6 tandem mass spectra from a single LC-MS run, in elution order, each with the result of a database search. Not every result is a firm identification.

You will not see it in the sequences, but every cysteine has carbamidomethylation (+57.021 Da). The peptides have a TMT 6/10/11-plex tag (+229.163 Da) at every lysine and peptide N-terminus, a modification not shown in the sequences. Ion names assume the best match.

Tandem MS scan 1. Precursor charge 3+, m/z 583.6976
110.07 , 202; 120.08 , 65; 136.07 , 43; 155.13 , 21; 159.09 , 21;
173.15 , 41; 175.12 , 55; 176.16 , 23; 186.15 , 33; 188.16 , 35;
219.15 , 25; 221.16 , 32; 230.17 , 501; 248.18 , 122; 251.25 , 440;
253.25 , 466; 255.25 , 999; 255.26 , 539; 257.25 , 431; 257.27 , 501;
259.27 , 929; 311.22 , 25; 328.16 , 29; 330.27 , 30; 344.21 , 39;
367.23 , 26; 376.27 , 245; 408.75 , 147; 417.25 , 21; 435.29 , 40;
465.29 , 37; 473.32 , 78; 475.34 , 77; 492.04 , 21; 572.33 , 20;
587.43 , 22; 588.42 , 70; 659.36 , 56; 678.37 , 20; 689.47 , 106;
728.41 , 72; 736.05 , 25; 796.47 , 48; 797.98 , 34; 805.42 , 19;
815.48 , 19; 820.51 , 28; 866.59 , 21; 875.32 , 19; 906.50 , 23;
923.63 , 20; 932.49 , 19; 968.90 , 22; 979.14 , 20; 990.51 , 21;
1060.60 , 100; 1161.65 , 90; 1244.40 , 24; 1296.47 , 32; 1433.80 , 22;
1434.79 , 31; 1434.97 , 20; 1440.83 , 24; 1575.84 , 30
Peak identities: 230.17 [cleaved tag], 376.27 [y1], 408.75 [b3²⁺], 689.47 [y4], 1060.60 [b5], 1161.65 [b6], 475.34 [y2], 588.42 [y3], 344.21 [b1], 465.29 [b4²⁺], 820.51 [y5], 572.33 [b6-H2O²⁺]
Call: NKDLMTLVK [fairly high]
Theoretical neutral mass: 1748.0839 Da; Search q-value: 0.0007

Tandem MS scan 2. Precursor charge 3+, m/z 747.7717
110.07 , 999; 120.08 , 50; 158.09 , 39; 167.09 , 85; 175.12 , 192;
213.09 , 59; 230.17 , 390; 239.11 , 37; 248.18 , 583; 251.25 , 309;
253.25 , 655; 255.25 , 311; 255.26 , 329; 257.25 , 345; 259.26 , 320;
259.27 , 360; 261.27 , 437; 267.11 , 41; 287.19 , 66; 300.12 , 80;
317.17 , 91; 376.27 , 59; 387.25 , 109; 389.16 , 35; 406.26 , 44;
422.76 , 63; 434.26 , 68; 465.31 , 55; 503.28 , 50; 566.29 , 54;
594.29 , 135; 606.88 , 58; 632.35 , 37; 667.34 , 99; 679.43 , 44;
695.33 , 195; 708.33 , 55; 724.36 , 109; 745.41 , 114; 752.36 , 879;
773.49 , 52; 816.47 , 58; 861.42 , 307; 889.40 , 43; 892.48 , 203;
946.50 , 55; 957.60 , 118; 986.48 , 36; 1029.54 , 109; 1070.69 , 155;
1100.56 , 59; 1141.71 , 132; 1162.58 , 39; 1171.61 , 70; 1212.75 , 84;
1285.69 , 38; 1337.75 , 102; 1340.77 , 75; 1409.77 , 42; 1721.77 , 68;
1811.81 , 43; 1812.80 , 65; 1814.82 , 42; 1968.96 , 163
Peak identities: 110.07 [Imm-H], 230.17 [cleaved tag], 892.48 [y8], 175.12 [y1], 1070.69 [b6], 1141.71 [b7], 957.60 [b5], 745.41 [y7], 387.25 [b3²⁺], 1029.54 [y9], 1212.75 [b8], 1171.61 [y11], 422.76 [b4²⁺], 1100.56 [y10], 606.88 [b8²⁺], 773.49 [b3], 120.08 [Imm-F], 158.09 [y1-NH3]
Call: KADAILAAHFASEVALR [high]
Theoretical neutral mass: 2240.3047 Da; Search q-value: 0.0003

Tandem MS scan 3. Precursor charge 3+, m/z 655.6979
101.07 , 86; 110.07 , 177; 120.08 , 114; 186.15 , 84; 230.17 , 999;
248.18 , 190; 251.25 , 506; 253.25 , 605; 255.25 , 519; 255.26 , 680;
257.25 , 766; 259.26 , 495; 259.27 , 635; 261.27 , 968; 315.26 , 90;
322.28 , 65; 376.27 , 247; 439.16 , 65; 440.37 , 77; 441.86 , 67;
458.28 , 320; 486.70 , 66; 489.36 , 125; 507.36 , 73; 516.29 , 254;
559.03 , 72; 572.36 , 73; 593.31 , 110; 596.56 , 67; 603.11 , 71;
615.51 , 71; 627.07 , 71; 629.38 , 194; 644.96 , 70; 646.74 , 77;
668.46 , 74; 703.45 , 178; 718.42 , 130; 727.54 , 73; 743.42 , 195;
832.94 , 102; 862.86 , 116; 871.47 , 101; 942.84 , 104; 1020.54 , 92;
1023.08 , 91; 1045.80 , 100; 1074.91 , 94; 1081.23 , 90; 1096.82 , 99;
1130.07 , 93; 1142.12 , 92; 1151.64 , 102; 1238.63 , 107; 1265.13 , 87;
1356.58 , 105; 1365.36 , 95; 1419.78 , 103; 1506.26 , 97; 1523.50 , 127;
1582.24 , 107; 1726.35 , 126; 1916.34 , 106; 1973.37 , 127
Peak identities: 230.17 [cleaved tag], 516.29 [b3], 376.27 [y1], 743.42 [b5], 629.38 [b4], 703.45 [y4], 489.36 [y2], 871.47 [b6], 101.07 [Imm-Q]
Call: GTQLNQM[+15.9949]MIDVLK [low]; else GTQLNQMM[+15.9949]IDVLK [low]
Same sequence; the site is what is uncertain.

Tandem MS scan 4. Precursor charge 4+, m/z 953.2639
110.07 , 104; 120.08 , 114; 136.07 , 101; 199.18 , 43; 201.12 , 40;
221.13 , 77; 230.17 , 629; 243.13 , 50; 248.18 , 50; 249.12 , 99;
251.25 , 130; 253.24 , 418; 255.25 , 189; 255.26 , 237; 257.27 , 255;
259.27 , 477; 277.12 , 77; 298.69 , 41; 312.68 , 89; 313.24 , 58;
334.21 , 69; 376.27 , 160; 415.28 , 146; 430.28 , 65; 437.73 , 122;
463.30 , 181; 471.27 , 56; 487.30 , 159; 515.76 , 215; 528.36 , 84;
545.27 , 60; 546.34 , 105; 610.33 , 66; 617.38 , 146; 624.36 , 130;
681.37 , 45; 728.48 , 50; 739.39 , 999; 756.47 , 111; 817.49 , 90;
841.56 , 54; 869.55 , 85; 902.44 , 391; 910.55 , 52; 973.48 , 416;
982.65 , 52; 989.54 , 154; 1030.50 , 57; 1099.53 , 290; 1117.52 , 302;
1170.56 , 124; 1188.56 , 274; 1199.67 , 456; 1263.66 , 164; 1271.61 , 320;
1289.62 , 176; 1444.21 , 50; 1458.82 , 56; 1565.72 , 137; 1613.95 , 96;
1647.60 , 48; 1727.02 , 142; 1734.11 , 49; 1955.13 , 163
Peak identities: 739.39 [b5], 230.17 [cleaved tag], 1199.67 [y10-CH4SO], 973.48 [b7], 902.44 [b6], 1271.61 [b11-H2O], 1117.52 [b9], 1099.53 [b9-H2O], 1188.56 [b10], 515.76 [b8²⁺], 463.30 [y2], 1289.62 [b11], 1263.66 [y10], 1955.13 [y15-CH4SO], 376.27 [y1], 487.30 [b3], 989.54 [y8-CH4SO], 415.28 [GK internal], 617.38 [y4-CH4SO], 1727.02 [y13-CH4SO], 1565.72 [b13], 624.36 [b4], 1170.56 [b10-H2O], 120.08 [Imm-F], 546.34 [y3-CH4SO], 110.07 [Imm-H], 136.07 [Imm-Y], 249.12 [TF internal], 1613.95 [y12-CH4SO], 817.49 [y6-CH4SO], 312.68 [b4²⁺], 528.36 [LGK internal], 221.13 [TF-CO internal], 277.12 [FE internal], 610.33 [y3], 430.28 [b2], 1030.50 [b8], 243.13 [EL internal], 681.37 [y4], 201.12 [TV internal]
Call: SLGHDYAGSATFELIDILGKPIGDTVAM[+15.9949]SK [high]
Theoretical neutral mass: 3809.0530 Da; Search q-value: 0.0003

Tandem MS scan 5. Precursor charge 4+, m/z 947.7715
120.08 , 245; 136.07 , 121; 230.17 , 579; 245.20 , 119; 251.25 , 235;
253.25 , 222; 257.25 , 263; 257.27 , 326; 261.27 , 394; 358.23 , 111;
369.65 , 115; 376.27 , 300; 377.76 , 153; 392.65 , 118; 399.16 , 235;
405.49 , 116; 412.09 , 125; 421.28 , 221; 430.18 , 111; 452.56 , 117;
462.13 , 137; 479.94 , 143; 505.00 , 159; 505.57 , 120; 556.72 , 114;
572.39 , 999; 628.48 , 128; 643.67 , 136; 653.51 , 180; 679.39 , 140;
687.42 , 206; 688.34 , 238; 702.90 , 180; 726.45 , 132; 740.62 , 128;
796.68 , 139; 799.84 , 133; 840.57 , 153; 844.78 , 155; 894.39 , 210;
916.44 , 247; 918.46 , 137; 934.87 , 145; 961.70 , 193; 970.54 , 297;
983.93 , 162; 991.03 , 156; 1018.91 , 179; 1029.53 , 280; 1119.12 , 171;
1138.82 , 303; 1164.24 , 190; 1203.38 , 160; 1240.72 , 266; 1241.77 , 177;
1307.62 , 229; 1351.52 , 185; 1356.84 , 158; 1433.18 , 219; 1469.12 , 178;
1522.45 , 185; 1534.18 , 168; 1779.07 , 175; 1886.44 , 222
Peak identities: 572.39 [y3], 230.17 [cleaved tag], 376.27 [y1], 970.54 [y6], 1029.53 [b7], 916.44 [b6], 120.08 [Imm-F], 688.34 [b4], 399.16 [PWD internal], 1307.62 [b9], 421.28 [PPLL internal], 687.42 [y4], 136.07 [Imm-Y], 358.23 [b1]
Call: QSQDVEIYDPIKVNPPLLYFPWDPVK [fairly high]
Theoretical neutral mass: 3787.0845 Da; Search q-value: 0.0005

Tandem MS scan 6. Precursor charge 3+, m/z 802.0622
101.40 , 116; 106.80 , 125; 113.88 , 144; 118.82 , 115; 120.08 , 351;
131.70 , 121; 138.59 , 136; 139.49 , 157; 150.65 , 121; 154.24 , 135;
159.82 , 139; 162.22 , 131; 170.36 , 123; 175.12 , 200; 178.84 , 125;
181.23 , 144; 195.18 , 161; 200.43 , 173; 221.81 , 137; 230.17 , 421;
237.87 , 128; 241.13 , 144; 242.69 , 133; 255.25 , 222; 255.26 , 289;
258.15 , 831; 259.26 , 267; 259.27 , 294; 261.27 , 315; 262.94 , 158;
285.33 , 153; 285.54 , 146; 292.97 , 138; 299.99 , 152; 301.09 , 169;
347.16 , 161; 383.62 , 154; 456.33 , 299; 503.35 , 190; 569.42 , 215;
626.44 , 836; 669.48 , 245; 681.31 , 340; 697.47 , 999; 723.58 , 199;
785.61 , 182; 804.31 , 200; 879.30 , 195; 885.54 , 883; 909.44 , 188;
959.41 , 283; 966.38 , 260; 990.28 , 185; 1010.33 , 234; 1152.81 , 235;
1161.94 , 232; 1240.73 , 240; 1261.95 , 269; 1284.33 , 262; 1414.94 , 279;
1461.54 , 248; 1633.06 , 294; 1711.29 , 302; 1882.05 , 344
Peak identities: 697.47 [b5], 885.54 [b7], 626.44 [b4], 258.15 [y2-H2O], 230.17 [cleaved tag], 120.08 [Imm-F], 681.31 [y5], 456.33 [b2], 959.41 [y7], 669.48 [a5], 569.42 [b3], 175.12 [y1]
Call: LLIGAMGLASCEFMFEETR [fairly high]
Theoretical neutral mass: 2403.1840 Da; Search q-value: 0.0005

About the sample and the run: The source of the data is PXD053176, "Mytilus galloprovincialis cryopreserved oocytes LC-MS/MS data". Biological source: Mytilus galloprovincialis. Conditions of this sample: material: oocytes; multiplexed conditions: seawater control, DMSO 1.5 M, ethylene glycol 1.5 M, each cryoprotectant with flash freezing or monitored slow freezing; fraction: 7. Proteolytic enzyme: trypsin. Acquired on LTQ Orbitrap Elite.